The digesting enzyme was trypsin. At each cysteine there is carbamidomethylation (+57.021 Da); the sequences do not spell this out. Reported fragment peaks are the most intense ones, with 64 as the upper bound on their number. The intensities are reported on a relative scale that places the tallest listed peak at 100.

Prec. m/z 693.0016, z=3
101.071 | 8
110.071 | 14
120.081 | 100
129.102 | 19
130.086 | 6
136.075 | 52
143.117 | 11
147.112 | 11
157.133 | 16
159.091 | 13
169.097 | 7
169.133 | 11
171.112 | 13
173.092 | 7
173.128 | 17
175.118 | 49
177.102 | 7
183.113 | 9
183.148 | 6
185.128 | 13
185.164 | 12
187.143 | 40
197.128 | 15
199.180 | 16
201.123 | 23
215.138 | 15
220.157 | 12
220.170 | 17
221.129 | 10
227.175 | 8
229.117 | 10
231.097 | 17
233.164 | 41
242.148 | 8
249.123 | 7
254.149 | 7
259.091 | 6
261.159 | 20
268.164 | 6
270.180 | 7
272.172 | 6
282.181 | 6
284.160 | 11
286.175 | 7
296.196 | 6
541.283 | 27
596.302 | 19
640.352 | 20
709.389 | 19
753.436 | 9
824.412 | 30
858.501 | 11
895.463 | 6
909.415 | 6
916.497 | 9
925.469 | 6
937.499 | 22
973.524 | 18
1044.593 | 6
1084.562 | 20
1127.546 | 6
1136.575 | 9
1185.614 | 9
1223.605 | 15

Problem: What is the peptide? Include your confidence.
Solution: FLMGFEESYGYLVGTHAR
Reliability: very high

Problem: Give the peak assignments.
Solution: 175.118 y1; 541.283 y5; 640.352 y6; 753.436 y7; 916.497 y8; 973.524 y9; 1136.575 y10; 1223.605 y11; 261.159 b2; 233.164 a2; 270.180 int LVG; 110.071 Imm-H; 120.081 Imm-F; 136.075 Imm-Y

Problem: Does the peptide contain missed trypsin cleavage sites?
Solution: Zero.

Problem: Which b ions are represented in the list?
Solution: b2.

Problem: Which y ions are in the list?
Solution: y1, y5, y6, y7, y8, y9, y10 and y11.

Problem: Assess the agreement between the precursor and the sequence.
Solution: Theoretical m/z = 692.9998, thus error = +2.6 ppm.